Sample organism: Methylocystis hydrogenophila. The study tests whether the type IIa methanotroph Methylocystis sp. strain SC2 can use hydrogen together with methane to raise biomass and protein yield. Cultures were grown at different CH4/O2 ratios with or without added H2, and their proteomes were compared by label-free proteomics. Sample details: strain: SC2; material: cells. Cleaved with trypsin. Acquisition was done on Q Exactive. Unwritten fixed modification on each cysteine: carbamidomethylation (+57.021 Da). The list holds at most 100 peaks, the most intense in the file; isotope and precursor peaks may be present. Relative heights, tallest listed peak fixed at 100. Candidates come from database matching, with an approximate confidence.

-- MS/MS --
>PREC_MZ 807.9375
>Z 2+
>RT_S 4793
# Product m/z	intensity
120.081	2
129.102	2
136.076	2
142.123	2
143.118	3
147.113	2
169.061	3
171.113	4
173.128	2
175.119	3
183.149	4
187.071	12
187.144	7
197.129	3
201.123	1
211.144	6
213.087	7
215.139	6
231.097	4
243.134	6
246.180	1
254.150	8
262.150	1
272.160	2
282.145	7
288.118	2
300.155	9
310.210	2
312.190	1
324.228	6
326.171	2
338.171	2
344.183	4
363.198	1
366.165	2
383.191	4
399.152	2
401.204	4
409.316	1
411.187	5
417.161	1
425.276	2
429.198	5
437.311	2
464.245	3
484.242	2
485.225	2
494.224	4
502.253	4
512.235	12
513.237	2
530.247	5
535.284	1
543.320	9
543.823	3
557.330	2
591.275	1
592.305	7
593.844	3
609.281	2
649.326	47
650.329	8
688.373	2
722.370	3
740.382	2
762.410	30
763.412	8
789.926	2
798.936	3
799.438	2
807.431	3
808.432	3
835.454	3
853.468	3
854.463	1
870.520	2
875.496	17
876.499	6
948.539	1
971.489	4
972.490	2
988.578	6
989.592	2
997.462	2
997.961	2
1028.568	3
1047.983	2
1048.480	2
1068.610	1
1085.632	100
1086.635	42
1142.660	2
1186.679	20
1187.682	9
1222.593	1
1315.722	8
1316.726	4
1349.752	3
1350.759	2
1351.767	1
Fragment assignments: -
Possible sequences: unknown
Neutral mass: 1613.860 Da